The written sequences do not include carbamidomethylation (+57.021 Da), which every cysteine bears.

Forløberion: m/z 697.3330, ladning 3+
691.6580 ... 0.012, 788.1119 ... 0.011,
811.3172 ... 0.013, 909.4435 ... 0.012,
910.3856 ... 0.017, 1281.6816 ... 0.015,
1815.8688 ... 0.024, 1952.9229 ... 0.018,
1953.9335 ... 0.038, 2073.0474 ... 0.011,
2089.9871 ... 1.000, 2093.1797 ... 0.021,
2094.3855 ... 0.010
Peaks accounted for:
811.3172,y(7)
910.3856,y(8) +V
1815.8688,y(15)
1952.9229,y(16) +H
691.6580,p-17^3
2089.9871,p
1953.9335,y(16) M+1
Likeliest peptide: HHLLFTFFHVSCDNSTK (probable, 90%)
Elemental formula: C95H136N26O26S | Calculated monoisotopic mass: 2088.9840 Da | Precursor mass error: -3.3 ppm | Cleavages seen: 4 of 16 | From protein: Dedicator of cytokinesis protein 9 (Dock9, Q8BIK4) | Location: 735-751 | Order not shown by the fragments: L3-H9, S11-K17

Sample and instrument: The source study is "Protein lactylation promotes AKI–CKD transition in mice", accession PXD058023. organism=Mus musculus. Conditions of this sample: material: kidney. Digestion enzyme: trypsin. Spectra from timsTOF Pro. The software merged each recognised isotope cluster into one peak at charge 1.